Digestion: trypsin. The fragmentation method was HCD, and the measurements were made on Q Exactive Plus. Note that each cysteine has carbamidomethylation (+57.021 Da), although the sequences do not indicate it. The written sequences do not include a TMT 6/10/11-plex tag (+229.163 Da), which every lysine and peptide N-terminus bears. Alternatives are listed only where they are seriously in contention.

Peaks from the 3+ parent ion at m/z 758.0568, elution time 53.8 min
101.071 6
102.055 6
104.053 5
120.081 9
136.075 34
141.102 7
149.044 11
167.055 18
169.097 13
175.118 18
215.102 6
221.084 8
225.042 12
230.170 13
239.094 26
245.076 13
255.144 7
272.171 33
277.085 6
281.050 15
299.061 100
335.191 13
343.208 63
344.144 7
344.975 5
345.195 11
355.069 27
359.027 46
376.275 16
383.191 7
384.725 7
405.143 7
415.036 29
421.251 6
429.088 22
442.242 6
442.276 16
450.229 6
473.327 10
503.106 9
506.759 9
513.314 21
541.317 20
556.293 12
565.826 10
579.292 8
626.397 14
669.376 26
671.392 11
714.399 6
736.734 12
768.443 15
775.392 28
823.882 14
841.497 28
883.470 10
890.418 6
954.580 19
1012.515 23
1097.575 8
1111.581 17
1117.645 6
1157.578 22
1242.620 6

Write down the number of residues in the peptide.
18 residues.

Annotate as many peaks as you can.
175.12: y1, 272.17: y2, 343.21: y3, 442.28: y4, 513.31: y5, 626.40: y6, 345.20: b1, 541.32: b3, 669.38: b4, 768.44: b5, 883.47: b6, 1012.52: b7, 1111.58: b8, 1242.62: b9, 255.14: y2-NH3, 506.76: y9-H2O^2, 1097.58: y10-CH4SO, 344.14: VDE internal, 405.14: EQM[Oxidation] internal, 101.07: imm. Q, 102.06: imm. E, 104.05: imm. M, 230.17: whole tag

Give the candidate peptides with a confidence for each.
DPVQVDEVMEQM[Oxidation]LAVAPR
ID confidence: high, 90%
Runners-up: DPVQVDEVM[Oxidation]EQMLAVAPR, very low, 10%
The fragments leave the site open.